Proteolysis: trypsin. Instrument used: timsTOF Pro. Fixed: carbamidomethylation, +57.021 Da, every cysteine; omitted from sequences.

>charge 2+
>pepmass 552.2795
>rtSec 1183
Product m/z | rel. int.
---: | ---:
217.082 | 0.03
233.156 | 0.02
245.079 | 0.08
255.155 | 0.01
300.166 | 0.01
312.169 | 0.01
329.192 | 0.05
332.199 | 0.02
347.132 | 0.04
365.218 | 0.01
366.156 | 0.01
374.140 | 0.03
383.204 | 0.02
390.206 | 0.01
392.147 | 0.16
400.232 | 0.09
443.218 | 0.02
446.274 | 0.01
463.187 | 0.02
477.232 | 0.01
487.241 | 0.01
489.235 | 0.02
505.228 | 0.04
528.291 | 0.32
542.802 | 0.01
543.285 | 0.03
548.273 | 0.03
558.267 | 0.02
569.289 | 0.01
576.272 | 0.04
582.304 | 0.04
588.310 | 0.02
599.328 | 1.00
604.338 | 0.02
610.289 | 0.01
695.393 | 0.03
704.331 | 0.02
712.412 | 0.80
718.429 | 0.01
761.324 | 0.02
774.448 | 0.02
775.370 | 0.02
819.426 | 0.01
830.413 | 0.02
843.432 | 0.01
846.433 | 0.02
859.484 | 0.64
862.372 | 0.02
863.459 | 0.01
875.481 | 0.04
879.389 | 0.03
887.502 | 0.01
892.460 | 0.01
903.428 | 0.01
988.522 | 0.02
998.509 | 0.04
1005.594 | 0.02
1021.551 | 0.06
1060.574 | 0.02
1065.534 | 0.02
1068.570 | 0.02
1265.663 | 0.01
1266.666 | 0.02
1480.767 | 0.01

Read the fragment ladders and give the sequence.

A precursor at m/z 552.2795 with charge 2+ means a neutral mass of 1102.544 Da.

y ladder, read from the C-terminal end, beginning with water plus a proton (19.018):
y? 329.192: +310.174 = a gap of unknown composition
y? 400.232: +71.040 = A
y? 528.291: +128.059 = Q
y? 599.328: +71.037 = A
y? 712.412: +113.084 = L/I
y? 859.484: +147.072 = F
y? 988.522: +129.038 = E
Step from the last y ion to MH+: 115.03 = D

b series, read from the N-terminus, starting from a proton (1.007):
b2 245.079: +244.072 = a mass that would fit D + E, or M(+15.99) + P
b3 392.147: +147.068 = F
b4 505.228: +113.081 = L/I
b5 576.272: +71.044 = A
b6 704.331: +128.059 = Q
b7 775.370: +71.039 = A
Last b ion to whole peptide (MH+, less water): 310.17 = a gap of unknown composition

These singly charged ions give only part of the sequence: DEFLAQA<310.174>. L is written for L/I.

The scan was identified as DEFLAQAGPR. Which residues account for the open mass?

310.174 Da is GPR, whose residues add up to 310.175.
Total: 1102.541 Da calculated, 1102.544 Da from the precursor.

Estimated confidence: 99%
Annotation:
599.328	y6
712.412	y7
859.484	y8
528.291	y5
392.147	b3
400.232	y4
245.079	b2
329.192	y3
576.272	b5
582.304	y6-NH3
505.228	b4
695.393	y7-NH3
217.082	a2
548.273	a5
374.140	b3-H2O
332.199	int(FLA)
383.204	y4-NH3
988.522	y9
775.370	b7
704.331	b6
312.169	y3-NH3
390.206	int(EFL)
300.166	y6++